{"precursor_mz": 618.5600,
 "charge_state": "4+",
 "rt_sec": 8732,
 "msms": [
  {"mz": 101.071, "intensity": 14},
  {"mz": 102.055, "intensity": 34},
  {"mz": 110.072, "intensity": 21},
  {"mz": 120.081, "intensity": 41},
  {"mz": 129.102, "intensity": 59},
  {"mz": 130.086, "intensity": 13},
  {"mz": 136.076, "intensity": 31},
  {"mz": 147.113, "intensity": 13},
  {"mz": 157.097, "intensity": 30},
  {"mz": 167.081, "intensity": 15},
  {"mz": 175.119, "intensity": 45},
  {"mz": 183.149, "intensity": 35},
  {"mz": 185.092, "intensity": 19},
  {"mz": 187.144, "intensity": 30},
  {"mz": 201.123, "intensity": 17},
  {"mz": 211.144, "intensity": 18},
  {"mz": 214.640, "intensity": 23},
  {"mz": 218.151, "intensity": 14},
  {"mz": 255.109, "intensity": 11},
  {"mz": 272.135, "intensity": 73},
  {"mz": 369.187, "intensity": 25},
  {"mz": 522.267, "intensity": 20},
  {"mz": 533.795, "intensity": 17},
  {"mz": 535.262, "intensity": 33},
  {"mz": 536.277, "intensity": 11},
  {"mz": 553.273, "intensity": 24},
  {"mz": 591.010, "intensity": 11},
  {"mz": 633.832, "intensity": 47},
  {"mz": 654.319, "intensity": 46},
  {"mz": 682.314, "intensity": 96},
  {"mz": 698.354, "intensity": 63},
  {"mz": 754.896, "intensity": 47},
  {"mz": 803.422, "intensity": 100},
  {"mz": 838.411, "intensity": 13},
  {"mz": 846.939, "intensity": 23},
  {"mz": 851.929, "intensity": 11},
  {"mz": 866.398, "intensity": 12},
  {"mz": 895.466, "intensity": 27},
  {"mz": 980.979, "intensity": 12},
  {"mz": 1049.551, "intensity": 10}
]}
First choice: RDPPSEPSPLEAEFQRLPSYR (90%)
Elemental formula: C109H167N31O35 | Calculated mass: 2470.2241 Da | Precursor mass error: -5.3 ppm | Cleavages seen: 12 of 20 | Protein's organism: Homo sapiens | Order not fixed by the main ion series: R1-D2, P4-S5, A12-E13, F14-L17, P18-Y20
Peak identities:
101.071,imm(Q)
102.055,imm(E)
120.081,imm(F)
136.076,imm(Y)
157.097,internal PS-CO
167.081,internal PS-H2O
175.119,y1
183.149,internal PL-CO
185.092,internal PS
211.144,internal PL
255.109,b2-NH3
272.135,b2
369.187,b3
522.267,y4
533.795,y8++
535.262,b5-H2O
553.273,b5
633.832,y10++
654.319,a6
682.314,b6
698.354,y11++
754.896,y12++
803.422,y13++
846.939,y14++
866.398,b8
895.466,y15++
1049.551,y8-NH3

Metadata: Material from Homo sapiens was analysed. The sample: material: peripheral blood mononuclear cells; treatment: inflammatory stimulation; extract: cytoplasmic protein fraction; method: Q Exactive, shotgun LC-MS/MS. Peptides were produced with trypsin as the protease. Frag. method: HCD.